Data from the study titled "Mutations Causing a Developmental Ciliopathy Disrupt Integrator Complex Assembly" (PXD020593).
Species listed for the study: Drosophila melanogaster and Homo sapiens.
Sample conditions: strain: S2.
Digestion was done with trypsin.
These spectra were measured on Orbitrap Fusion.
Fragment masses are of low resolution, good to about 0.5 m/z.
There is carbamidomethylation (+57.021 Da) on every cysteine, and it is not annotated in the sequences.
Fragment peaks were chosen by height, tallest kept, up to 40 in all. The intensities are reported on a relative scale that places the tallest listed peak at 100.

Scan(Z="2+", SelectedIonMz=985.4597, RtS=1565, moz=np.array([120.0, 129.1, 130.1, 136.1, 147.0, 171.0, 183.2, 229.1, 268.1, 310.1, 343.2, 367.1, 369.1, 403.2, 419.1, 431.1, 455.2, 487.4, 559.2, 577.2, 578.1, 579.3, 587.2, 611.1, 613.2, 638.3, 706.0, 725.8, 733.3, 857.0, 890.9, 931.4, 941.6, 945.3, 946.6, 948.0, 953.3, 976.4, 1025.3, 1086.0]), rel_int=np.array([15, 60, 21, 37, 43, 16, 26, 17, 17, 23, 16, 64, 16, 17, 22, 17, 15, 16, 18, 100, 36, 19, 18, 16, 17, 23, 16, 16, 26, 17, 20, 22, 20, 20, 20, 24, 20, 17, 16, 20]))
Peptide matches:
- [Gln->pyro-Glu]-QFCTGEYRPDGVPIGYK [0.99]
Share of listed intensity explained: 50%
Backbone bonds with an ion: 8 of 16
From protein: Peptidyl-prolyl cis-trans isomerase (Dmel\CG17266, Q4V5H1)
Stretches of unproven order: Q1-C3, G5-R8, P9-D10, G11-V12, P13-I14
Peak assignments:
y1 147.0
y2 310.1
y3 367.1
y5 577.2
y7 733.3
y13(2+) 725.8
b3 419.1
b8 1025.3
y1-H2O 129.1
y5-H2O or b5-H2O 559.2
parent-H2O(2+) 976.4
imm(F) 120.0
imm(Y) 136.1
y5 isotope 578.1